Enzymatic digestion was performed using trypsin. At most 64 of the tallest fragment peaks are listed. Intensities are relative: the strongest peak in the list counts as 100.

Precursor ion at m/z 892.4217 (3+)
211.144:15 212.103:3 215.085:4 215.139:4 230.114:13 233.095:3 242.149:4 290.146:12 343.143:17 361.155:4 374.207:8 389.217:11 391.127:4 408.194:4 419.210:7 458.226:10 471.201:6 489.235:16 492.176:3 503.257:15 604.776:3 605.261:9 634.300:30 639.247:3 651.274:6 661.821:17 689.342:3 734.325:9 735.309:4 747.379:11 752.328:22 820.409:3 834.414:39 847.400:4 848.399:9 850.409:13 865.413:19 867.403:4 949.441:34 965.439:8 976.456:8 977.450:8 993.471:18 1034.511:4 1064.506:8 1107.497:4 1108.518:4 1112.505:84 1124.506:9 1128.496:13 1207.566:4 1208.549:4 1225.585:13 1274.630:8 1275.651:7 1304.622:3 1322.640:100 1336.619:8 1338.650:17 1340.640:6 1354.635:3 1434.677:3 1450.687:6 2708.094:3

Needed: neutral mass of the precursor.
Neutral mass = 3 × (m/z − 1.00728) = 2674.243 Da.

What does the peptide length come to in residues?
Its length is 22 residues.

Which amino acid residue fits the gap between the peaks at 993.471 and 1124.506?
The match is methionine (M): gap 131.035, residue mass 131.040.

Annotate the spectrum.
290.146 [y_2 +DR], 389.217 [y_3 +V], 503.257 [y_4 +N], 634.300 [y_5 +M], 747.379 [y_6 +L], 834.414 [y_7 +S], 949.441 [y_8 +D], 1112.505 [y_9 +Y], 1225.585 [y_10 +I], 1322.640 [y_11 +P], 661.821 [y_11^2+], 215.139 [b_2 +IT], 458.226 [b_4 +NE], 605.261 [b_5 +M[+15.9949]], 752.328 [b_6 +F], 865.413 [b_7 +I], 993.471 [b_8 +Q], 1124.506 [b_9 +M], 1304.622 [y_11-H2O], 734.325 [b_6-H2O], 735.309 [b_6-NH3], 847.400 [b_7-H2O], 211.144 [int PI], 212.103 [int TQ-H2O], 215.085 [int MT-H2O], 230.114 [int TQ], 233.095 [int MT], 242.149 [int IQ], 343.143 [int QMT-H2O], 361.155 [int QMT], 374.207 [int PIY], 391.127 [int NEM[+15.9949]], 408.194 [int M[+15.9949]FI], 489.235 [int PIYD], 492.176 [int TNEM[+15.9949]]

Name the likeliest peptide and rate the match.
ITNEM[+15.9949]FIQMTQPIYDSLMNVDR
Probability: 0.99

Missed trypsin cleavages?
No missed cleavages.

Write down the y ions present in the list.
y2, y3, y4, y5, y6, y7, y8, y9, y10 and y11.